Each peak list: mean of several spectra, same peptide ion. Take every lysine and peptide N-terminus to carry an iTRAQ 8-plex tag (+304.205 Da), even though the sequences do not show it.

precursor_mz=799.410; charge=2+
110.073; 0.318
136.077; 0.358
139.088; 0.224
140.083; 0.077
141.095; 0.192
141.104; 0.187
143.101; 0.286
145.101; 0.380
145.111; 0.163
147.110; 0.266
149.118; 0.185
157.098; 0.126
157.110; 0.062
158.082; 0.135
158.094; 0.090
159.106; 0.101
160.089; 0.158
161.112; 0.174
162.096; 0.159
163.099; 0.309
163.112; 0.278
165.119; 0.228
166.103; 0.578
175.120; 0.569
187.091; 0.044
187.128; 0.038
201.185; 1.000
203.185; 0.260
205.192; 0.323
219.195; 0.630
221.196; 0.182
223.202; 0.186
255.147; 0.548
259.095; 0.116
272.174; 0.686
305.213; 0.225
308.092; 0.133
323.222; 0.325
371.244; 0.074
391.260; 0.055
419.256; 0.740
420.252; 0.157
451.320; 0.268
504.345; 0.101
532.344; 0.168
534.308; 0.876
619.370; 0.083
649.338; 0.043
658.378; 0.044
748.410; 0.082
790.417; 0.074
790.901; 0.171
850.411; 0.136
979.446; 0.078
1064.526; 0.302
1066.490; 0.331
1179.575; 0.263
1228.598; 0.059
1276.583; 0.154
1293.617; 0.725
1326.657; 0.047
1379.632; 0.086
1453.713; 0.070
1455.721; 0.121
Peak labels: y1 +R = 175.120; y2 +P = 272.174; y3 +V = 371.244; y4 +Y = 534.308; y5 +D = 649.338; y7 +SN = 850.411; y9 +SE = 1066.490; y10 +L = 1179.575; b1 +N = 419.256; b2 +L = 532.344; b7 = 1064.526; b9 +YV = 1326.657; y1-H2O = 157.110; y1-NH3 = 158.094; y2-NH3 = 255.147; a1 = 391.260; a2 = 504.345; p-H2O++ = 790.417; p-NH3++ = 790.901; immonium Y = 136.077; tag ion = 305.213
Top candidate: NLSESNDYVPR - near certain
Mods: only the fixed ones
Monoisotopic mass: 1596.8051 Da
Share of listed intensity explained: 38%
Cleavages seen: 8 of 10
Protein: tRNA (guanine-N(7)-)-methyltransferase (trmB, P0A8I5)
Residues the ladder does not order: S3-E4, S5-N6

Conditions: The sample comes from Escherichia coli. Note that fragmentation was by HCD.